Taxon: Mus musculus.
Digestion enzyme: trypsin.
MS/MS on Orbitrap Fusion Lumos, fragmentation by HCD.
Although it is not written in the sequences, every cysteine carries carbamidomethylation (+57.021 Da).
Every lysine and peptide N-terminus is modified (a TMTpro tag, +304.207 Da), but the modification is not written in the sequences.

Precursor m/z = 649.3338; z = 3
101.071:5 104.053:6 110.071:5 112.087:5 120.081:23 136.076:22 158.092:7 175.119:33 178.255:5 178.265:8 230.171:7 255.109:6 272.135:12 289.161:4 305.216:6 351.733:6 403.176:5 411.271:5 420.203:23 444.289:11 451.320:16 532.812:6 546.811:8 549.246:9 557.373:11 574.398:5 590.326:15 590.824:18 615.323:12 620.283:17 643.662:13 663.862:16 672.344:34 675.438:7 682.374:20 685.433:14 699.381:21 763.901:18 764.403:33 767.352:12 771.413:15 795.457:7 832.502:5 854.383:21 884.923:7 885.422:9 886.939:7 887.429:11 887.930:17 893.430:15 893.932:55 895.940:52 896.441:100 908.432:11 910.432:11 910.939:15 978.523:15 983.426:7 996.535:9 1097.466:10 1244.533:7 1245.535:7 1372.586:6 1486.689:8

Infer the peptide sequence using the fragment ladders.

Precursor record: m/z 649.3338 | charge 3+ | neutral mass 1944.980 Da.

y ladder, read from the C-terminal end, beginning with water plus a proton (19.018):
y1 175.119: +156.101 = R
y2 289.161: +114.042 = N
y3 420.203: +131.042 = M
y4 549.246: +129.043 = E
y5 620.283: +71.037 = A
y6 767.352: +147.069 = F
y7 854.383: +87.031 = S
y8 983.426: +129.043 = E
y9 1097.466: +114.040 = N
y10 1244.533: +147.067 = F
y11 1372.586: +128.053 = Q
Gap between the last y ion and the whole peptide (MH+): 573.40 = a gap consistent with L/I + R, after taking off the terminal +304.21

Combined: [573.40 Da]QFNESFAEMNR. These steps give only the mass of each gap.

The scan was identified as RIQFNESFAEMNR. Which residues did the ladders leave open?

Gap 573.40 -> [TMTpro]-RI (573.392)
The peptide's calculated mass is 1944.980 Da.

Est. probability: 99%
Labelled peaks: 101.07: immonium Q, 104.05: immonium M, 112.09: immonium R-NH3, 120.08: immonium F, 158.09: y(1)-NH3, 175.12: y(1), 272.14: y(2)-NH3, 289.16: y(2), 305.22: tag ion, 351.73: b(3)++, 403.18: y(3)-NH3, 420.20: y(3), 546.81: b(6)++, 549.25: y(4), 557.37: b(2)-NH3, 574.40: b(2), 590.33: b(7)++, 590.82: b(7)++ isotope, 620.28: y(5), 643.66: precursor-NH3+++, 663.86: b(8)++, 685.43: b(3)-NH3, 699.38: b(9)++, 763.90: b(10)++, 764.40: b(10)++ isotope, 767.35: y(6), 832.50: b(4)-NH3, 854.38: y(7), 983.43: y(8), 1097.47: y(9), 1244.53: y(10), 1245.54: y(10) isotope, 1372.59: y(11)